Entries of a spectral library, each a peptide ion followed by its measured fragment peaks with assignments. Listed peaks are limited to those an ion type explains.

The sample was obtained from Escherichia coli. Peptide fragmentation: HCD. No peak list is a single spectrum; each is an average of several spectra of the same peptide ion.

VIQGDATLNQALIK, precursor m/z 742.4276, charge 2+
m/z: 101.0708; RelativeIntensity: 0.50; assignment: imm Q / m/z: 129.1024; RelativeIntensity: 0.52; assignment: y1-H2O
m/z: 130.0864; RelativeIntensity: 0.31; assignment: y1-NH3 / m/z: 147.1130; RelativeIntensity: 0.59; assignment: y1
m/z: 185.1650; RelativeIntensity: 1.00; assignment: a2 / m/z: 213.1600; RelativeIntensity: 0.27; assignment: b2
m/z: 244.0931; RelativeIntensity: 0.15; assignment: int. GDA / m/z: 260.1968; RelativeIntensity: 0.20; assignment: y2
m/z: 301.1145; RelativeIntensity: 0.14; assignment: int. QGD / m/z: 314.1462; RelativeIntensity: 0.20; assignment: int. NQA
m/z: 373.2814; RelativeIntensity: 0.11; assignment: y3 / m/z: 444.3195; RelativeIntensity: 0.15; assignment: y4
m/z: 686.4205; RelativeIntensity: 0.22; assignment: y6 / m/z: 799.5038; RelativeIntensity: 0.14; assignment: y7
m/z: 900.5516; RelativeIntensity: 0.11; assignment: y8 / m/z: 1143.6377; RelativeIntensity: 0.17; assignment: y11
Posterior probability: 99%

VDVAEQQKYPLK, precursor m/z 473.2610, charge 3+
m/z: 101.0713; RelativeIntensity: 0.15; assignment: imm Q / m/z: 102.0553; RelativeIntensity: 0.15; assignment: imm E
m/z: 129.1022; RelativeIntensity: 0.70; assignment: y1-H2O / m/z: 130.0863; RelativeIntensity: 0.33; assignment: y1-NH3
m/z: 136.0756; RelativeIntensity: 0.23; assignment: imm Y / m/z: 143.1178; RelativeIntensity: 0.37; assignment: int. VA-CO
m/z: 147.1126; RelativeIntensity: 0.57; assignment: y1 / m/z: 171.1128; RelativeIntensity: 0.26; assignment: int. VA
m/z: 173.0922; RelativeIntensity: 0.13; assignment: int. AE-CO / m/z: 183.1490; RelativeIntensity: 0.25; assignment: int. PL-CO
m/z: 187.1076; RelativeIntensity: 1.00; assignment: a2 / m/z: 201.0869; RelativeIntensity: 0.20; assignment: int. AE
m/z: 211.1438; RelativeIntensity: 0.16; assignment: int. PL / m/z: 215.1023; RelativeIntensity: 0.77; assignment: b2
m/z: 286.1396; RelativeIntensity: 0.15; assignment: int. DVA / m/z: 357.2493; RelativeIntensity: 0.59; assignment: y3
m/z: 508.2825; RelativeIntensity: 0.16; assignment: y8-H2O^2 / m/z: 517.2870; RelativeIntensity: 0.12; assignment: y8^2
m/z: 520.3129; RelativeIntensity: 0.28; assignment: y4 / m/z: 552.8057; RelativeIntensity: 0.41; assignment: y9^2
m/z: 602.3398; RelativeIntensity: 0.24; assignment: y10^2 / m/z: 648.4084; RelativeIntensity: 0.14; assignment: y5
m/z: 659.8529; RelativeIntensity: 0.25; assignment: y11^2 / m/z: 776.4672; RelativeIntensity: 0.14; assignment: y6
m/z: 887.4972; RelativeIntensity: 0.12; assignment: y7-NH3 / m/z: 904.5244; RelativeIntensity: 0.15; assignment: y7
m/z: 1033.5668; RelativeIntensity: 0.15; assignment: y8 / m/z: 1104.6034; RelativeIntensity: 0.16; assignment: y9
Posterior probability: 99%

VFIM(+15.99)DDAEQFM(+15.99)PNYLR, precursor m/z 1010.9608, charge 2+
m/z: 120.0812; RelativeIntensity: 0.20; assignment: imm F / m/z: 136.0760; RelativeIntensity: 0.11; assignment: imm Y
m/z: 175.1193; RelativeIntensity: 0.19; assignment: y1 / m/z: 219.1496; RelativeIntensity: 0.29; assignment: a2
m/z: 247.1444; RelativeIntensity: 0.51; assignment: b2 / m/z: 261.1269; RelativeIntensity: 0.09; assignment: int. IM(+15.99)
m/z: 263.0698; RelativeIntensity: 0.08; assignment: int. M(+15.99)D / m/z: 288.2033; RelativeIntensity: 0.13; assignment: y2
m/z: 360.2290; RelativeIntensity: 0.16; assignment: b3 / m/z: 376.1537; RelativeIntensity: 0.08; assignment: int. IM(+15.99)D
m/z: 378.0968; RelativeIntensity: 0.10; assignment: int. M(+15.99)DD / m/z: 408.1973; RelativeIntensity: 0.09; assignment: int. FIM(+15.99)
m/z: 449.1337; RelativeIntensity: 0.07; assignment: int. M(+15.99)DDA / m/z: 451.2667; RelativeIntensity: 0.07; assignment: y3
m/z: 491.1811; RelativeIntensity: 0.07; assignment: int. IM(+15.99)DD / m/z: 507.2643; RelativeIntensity: 0.09; assignment: b4
m/z: 662.3624; RelativeIntensity: 1.00; assignment: y5 / m/z: 737.3166; RelativeIntensity: 0.05; assignment: b6
m/z: 745.4002; RelativeIntensity: 0.11; assignment: y6-CH4SO / m/z: 809.3978; RelativeIntensity: 0.25; assignment: y6
m/z: 892.4693; RelativeIntensity: 0.13; assignment: y7-CH4SO / m/z: 937.3938; RelativeIntensity: 0.05; assignment: b8
m/z: 956.4661; RelativeIntensity: 0.23; assignment: y7 / m/z: 978.9632; RelativeIntensity: 0.06; assignment: parent-CH4SO^2
m/z: 1020.5253; RelativeIntensity: 0.14; assignment: y8-CH4SO / m/z: 1084.5242; RelativeIntensity: 0.20; assignment: y8
m/z: 1149.5641; RelativeIntensity: 0.12; assignment: y9-CH4SO / m/z: 1213.5649; RelativeIntensity: 0.17; assignment: y9
m/z: 1220.6038; RelativeIntensity: 0.10; assignment: y10-CH4SO / m/z: 1284.6034; RelativeIntensity: 0.11; assignment: y10
m/z: 1335.6270; RelativeIntensity: 0.06; assignment: y11-CH4SO / m/z: 1399.6226; RelativeIntensity: 0.07; assignment: y11
m/z: 1450.6583; RelativeIntensity: 0.12; assignment: y12-CH4SO / m/z: 1514.6541; RelativeIntensity: 0.12; assignment: y12
m/z: 1597.6869; RelativeIntensity: 0.07; assignment: y13-CH4SO / m/z: 1661.6925; RelativeIntensity: 0.05; assignment: y13
Posterior probability: 99%

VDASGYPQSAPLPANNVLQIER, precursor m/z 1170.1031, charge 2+
m/z: 175.1196; RelativeIntensity: 0.11; assignment: y1 / m/z: 226.1196; RelativeIntensity: 0.25; assignment: int. PQ
m/z: 295.1416; RelativeIntensity: 0.08; assignment: int. PQS-H2O / m/z: 304.1629; RelativeIntensity: 0.08; assignment: y2
m/z: 313.1522; RelativeIntensity: 0.13; assignment: int. PQS / m/z: 417.2476; RelativeIntensity: 0.06; assignment: y3
m/z: 545.3072; RelativeIntensity: 0.07; assignment: y4 / m/z: 565.2628; RelativeIntensity: 0.06; assignment: a6
m/z: 575.2501; RelativeIntensity: 0.04; assignment: b6-H2O / m/z: 593.2576; RelativeIntensity: 0.07; assignment: b6
m/z: 658.3894; RelativeIntensity: 0.08; assignment: y5 / m/z: 865.4709; RelativeIntensity: 0.05; assignment: y16-NH3^2
m/z: 871.5031; RelativeIntensity: 0.04; assignment: y7 / m/z: 873.9814; RelativeIntensity: 0.19; assignment: y16^2
m/z: 976.4451; RelativeIntensity: 0.05; assignment: b10 / m/z: 985.5451; RelativeIntensity: 0.05; assignment: y8
m/z: 1153.6362; RelativeIntensity: 0.57; assignment: y10 / m/z: 1266.7173; RelativeIntensity: 0.04; assignment: y11
m/z: 1346.7452; RelativeIntensity: 0.04; assignment: y12-NH3 / m/z: 1363.7751; RelativeIntensity: 1.00; assignment: y12
m/z: 1434.8099; RelativeIntensity: 0.17; assignment: y13 / m/z: 1521.8408; RelativeIntensity: 0.19; assignment: y14
m/z: 1649.8943; RelativeIntensity: 0.04; assignment: y15 / m/z: 1729.9331; RelativeIntensity: 0.04; assignment: y16-NH3
m/z: 1746.9595; RelativeIntensity: 0.49; assignment: y16
Posterior probability: 99%

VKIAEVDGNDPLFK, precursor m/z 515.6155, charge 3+
m/z: 120.0810; RelativeIntensity: 0.24; assignment: imm F / m/z: 129.1024; RelativeIntensity: 1.00; assignment: y1-H2O
m/z: 130.0864; RelativeIntensity: 0.22; assignment: y1-NH3 / m/z: 147.1128; RelativeIntensity: 0.39; assignment: y1
m/z: 185.1289; RelativeIntensity: 0.15; assignment: int. IA / m/z: 187.1075; RelativeIntensity: 0.12; assignment: int. VD-CO
m/z: 211.1440; RelativeIntensity: 0.18; assignment: b2-NH3 / m/z: 215.1024; RelativeIntensity: 0.11; assignment: int. VD
m/z: 228.1705; RelativeIntensity: 0.19; assignment: b2 / m/z: 294.1811; RelativeIntensity: 0.47; assignment: y2
m/z: 314.1709; RelativeIntensity: 0.14; assignment: int. IAE / m/z: 407.2663; RelativeIntensity: 0.10; assignment: y3
m/z: 442.2692; RelativeIntensity: 0.10; assignment: int. KIAE / m/z: 504.3181; RelativeIntensity: 0.87; assignment: y4
m/z: 541.3350; RelativeIntensity: 0.31; assignment: b5 / m/z: 619.3451; RelativeIntensity: 0.16; assignment: y5
m/z: 733.3878; RelativeIntensity: 0.11; assignment: y6 / m/z: 790.4084; RelativeIntensity: 0.29; assignment: y7
m/z: 905.4355; RelativeIntensity: 0.29; assignment: y8
Posterior probability: 99%